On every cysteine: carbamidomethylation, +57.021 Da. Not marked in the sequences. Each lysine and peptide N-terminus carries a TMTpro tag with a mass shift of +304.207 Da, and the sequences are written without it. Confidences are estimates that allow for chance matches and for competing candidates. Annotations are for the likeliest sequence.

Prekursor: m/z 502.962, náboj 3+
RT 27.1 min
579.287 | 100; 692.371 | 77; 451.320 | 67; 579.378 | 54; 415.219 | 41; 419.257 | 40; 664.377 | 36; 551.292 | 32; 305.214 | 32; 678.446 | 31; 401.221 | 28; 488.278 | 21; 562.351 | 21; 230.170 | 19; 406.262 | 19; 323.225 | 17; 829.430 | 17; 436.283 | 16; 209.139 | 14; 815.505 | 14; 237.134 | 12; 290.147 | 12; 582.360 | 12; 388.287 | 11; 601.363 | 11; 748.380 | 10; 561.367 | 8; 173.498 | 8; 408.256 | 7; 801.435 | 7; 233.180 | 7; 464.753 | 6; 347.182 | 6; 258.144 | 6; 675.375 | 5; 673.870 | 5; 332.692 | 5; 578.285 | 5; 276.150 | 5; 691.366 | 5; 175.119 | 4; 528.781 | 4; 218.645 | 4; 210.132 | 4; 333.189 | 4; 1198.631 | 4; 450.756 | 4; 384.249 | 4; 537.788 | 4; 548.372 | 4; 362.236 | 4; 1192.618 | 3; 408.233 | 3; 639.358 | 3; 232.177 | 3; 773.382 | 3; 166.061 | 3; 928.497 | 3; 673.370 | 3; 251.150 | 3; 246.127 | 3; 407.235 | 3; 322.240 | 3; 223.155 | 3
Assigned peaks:
451.32 → y1+
579.38 → y2+
678.45 → y3+
815.51 → y4+
408.26 → y4++
419.26 → b1+
579.29 → b2+
692.37 → b3+
829.43 → b4+
415.22 → b4++
928.50 → b5+
464.75 → b5++
528.78 → b6++
561.37 → y2-H2O+
562.35 → y2-NH3+
551.29 → a2+
664.38 → a3+
801.44 → a4+
209.14 → int(HV-CO)
223.16 → int(IH-CO)
237.13 → int(HV)
251.15 → int(IH)
305.21 → whole tag
Best hit: NCIHVQK (0.99)
Chemical formula: C53[13C]14H113N15[15N]4O17S | Intensity explained: 68% | Bonds covered: 6 of 6 | Measured neutral mass: 1505.864 Da | Order not shown by the fragments: none

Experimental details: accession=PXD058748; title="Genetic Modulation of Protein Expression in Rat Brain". The sample material stems from Rattus norvegicus. Sample conditions: material: whole brain. Cleaved with trypsin. Which instrument and fragmentation? Orbitrap Fusion and HCD.